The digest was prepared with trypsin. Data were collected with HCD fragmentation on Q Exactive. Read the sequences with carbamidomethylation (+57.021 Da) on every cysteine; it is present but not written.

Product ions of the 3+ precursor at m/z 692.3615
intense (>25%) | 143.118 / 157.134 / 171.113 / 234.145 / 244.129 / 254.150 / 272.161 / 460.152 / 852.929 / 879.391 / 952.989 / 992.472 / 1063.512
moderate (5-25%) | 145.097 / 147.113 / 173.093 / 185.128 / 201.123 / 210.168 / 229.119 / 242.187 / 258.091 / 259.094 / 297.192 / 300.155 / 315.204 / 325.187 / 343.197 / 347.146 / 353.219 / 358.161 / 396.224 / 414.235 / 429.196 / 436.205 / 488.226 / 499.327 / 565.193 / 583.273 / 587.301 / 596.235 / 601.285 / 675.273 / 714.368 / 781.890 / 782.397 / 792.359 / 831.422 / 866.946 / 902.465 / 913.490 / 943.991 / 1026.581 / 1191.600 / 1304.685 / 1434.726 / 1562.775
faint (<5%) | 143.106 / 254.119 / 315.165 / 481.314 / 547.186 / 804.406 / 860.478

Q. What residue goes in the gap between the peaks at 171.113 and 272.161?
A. Difference 101.048, in line with threonine (T) (residue mass 101.048).

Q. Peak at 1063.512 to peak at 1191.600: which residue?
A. The gap comes to 128.088. The residue that fits is lysine (K), residue mass 128.095.

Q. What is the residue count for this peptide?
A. 20 residues long.

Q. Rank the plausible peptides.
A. AVTAAVEELKALSVPCSDSK
Probability correct: 0.99

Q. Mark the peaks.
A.
- a(2), 143.118
- b(2), 171.113
- b(3)-H2O, 254.150
- y(10), 1063.512
- PCSD internal, 460.152
- y(8), 879.391
- y(2), 234.145
- y(18) 2+, 952.989
- TAA internal, 244.129
- y(9), 992.472
- b(3), 272.161
- AL-CO internal, 157.134
- TA internal, 173.093
- TA-CO internal, 145.097
- y(11), 1191.600
- y(6)-H2O, 675.273
- AL internal, 185.128
- y(7), 792.359
- y(16) 2+, 866.946
- b(4)-H2O, 325.187
- y(9)-NH3 2+, 488.226
- b(4), 343.197
- y(4), 436.205
- y(17) 2+, 902.465
- y(15) 2+, 831.422
- EE internal, 259.094
- y(5), 596.235
- VT internal, 201.123
- VE internal, 229.119
- AVEE internal, 429.196
- VEE internal, 358.161
- y(12), 1304.685
- b(5)-H2O, 396.224
- y(6) 2+, 347.146
- b(5), 414.235
- AVE internal, 300.155
- PC internal, 258.091
- y(1), 147.113
- LK internal, 242.187
- a(4), 315.204
- y(11)-H2O 2+, 587.301
- y(14), 1562.775
- y(14) 2+, 781.890
- y(18)-H2O 2+, 943.991

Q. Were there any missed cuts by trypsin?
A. The peptide has 1, after K10.

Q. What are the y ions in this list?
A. y1, y2, y4, y5, y6, y7, y8, y9, y10, y11, y12, y14, y15, y16, y17 and y18.

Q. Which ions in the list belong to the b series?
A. b2, b3, b4 and b5.

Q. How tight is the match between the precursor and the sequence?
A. The calculated value is m/z 692.3612, and the resulting error is +0.5 ppm.